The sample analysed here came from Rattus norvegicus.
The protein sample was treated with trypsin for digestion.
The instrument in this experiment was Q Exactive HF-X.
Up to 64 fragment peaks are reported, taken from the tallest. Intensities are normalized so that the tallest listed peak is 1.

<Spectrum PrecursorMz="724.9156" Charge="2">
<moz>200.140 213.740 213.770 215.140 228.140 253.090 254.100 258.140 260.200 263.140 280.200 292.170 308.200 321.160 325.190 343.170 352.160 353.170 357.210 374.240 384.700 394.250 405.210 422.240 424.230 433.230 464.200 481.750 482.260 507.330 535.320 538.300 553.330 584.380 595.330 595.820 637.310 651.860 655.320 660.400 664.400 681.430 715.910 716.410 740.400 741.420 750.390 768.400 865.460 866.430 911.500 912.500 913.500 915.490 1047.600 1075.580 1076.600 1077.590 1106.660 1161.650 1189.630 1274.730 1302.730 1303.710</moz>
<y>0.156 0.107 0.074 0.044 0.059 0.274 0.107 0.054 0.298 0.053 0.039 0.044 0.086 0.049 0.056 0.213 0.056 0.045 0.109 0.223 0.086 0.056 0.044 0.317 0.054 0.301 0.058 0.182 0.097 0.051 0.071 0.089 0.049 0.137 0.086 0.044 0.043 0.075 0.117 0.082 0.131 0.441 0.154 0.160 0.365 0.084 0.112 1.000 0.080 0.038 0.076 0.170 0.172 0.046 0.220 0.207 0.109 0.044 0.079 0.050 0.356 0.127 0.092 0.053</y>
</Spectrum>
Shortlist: {"EGRPGASLPPLNLK": 0.99}
Chemical formula: C64H109N19O19; Theoretical neutral mass: 1447.8147 Da; Precursor error: +1.3 ppm; Share of listed intensity explained: 66%; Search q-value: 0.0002; Taxon: Rattus norvegicus; Order taken from the database: G2-R3, P4-S7
Marked peaks: y2 at 260.200; internal-PLN at 325.190; b3 at 343.170; y3-NH3 at 357.210; y3 at 374.240; b8(2+) at 384.700; internal-PPLN at 422.240; b9-H2O(2+) at 424.230; b9(2+) at 433.230; b10(2+) at 481.750; b11(2+) at 538.300; y5 at 584.380; b12(2+) at 595.330; b7-H2O at 637.310; b13(2+) at 651.860; b7 at 655.320; y13(2+) at 660.400; y6-NH3 at 664.400; y6 at 681.430; precursor-H2O(2+) at 715.910; precursor-NH3(2+) at 716.410; b8-H2O at 750.390; b8 at 768.400; b9 at 865.460; a11 at 1047.600; b11 at 1075.580; y11 at 1106.660; b12 at 1189.630; a13 at 1274.730; b13 at 1302.730